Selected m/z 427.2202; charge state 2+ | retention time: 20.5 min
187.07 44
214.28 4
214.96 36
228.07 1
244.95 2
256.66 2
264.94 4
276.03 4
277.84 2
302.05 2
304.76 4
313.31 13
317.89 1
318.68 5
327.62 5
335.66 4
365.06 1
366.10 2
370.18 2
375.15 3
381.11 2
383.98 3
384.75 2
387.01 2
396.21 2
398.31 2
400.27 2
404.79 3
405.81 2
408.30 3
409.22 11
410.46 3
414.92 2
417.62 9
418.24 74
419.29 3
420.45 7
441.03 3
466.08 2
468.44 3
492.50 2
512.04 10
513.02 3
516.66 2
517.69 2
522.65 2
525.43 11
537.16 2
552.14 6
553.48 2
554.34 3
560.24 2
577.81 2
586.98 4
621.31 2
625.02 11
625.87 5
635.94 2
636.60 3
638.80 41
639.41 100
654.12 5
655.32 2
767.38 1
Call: TLSFEEK
Conf.: medium, 80%
Lower-ranked matches: none of these, very low, 20%
Neutral mass: 852.426 Da
Fragment annotation: 187.07 is a2; 214.96 is b2; 276.03 is y2; 302.05 is b3; 387.01 is y3-H2O; 418.24 is p-H2O^2; 552.14 is y4; 639.41 is y5

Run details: The sample was sourced from Trichococcus patagoniensis. Sample conditions: strain: DSM 18806T; material: cells; treatment: growth at 30 °C; extract: French press lysate, in-gel tryptic digest; fraction: gel slice d. Peptides were generated by digestion with trypsin. Which instrument and fragmentation? LTQ Orbitrap and CID. Fragments were measured at unit resolution, so match them within 0.5 m/z.